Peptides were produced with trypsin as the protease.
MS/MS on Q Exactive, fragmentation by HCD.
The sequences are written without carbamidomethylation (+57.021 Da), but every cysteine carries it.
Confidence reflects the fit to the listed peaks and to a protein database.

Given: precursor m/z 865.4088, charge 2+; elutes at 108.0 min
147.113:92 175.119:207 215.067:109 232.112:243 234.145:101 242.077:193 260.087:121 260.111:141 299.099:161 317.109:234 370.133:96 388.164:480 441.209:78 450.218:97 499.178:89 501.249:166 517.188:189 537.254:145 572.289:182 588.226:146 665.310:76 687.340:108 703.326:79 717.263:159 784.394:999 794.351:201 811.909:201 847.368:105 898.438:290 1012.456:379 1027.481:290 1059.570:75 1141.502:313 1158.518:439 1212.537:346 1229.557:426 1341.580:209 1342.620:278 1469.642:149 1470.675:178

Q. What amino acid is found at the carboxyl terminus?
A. Arginine [R].

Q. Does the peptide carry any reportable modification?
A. None.

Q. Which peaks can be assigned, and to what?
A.
y1 +R	175.12
y6	687.34
y7 +P	784.39
y8 +N	898.44
y9 +E	1027.48
y10 +M	1158.52
y11 +A	1229.56
b3 +CVQ	388.16
b4 +L	501.25
b5 +A	572.29
b6 +M	703.33
y8-NH3²⁺	441.21
y10-NH3	1141.50
y11-NH3	1212.54
a2	232.11

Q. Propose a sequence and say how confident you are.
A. CVQLAMENPPTQGER
Reliability: fairly confident

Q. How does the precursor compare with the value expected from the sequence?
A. Calc. m/z 865.4034, error +6.2 ppm.

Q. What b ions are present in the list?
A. b3, b4, b5 and b6.

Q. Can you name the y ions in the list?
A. y1, y6, y7, y8, y9, y10 and y11.

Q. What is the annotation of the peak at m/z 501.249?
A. That's b4 at m/z 501.249, in other words the first 4 residues (CVQL), charge 1+.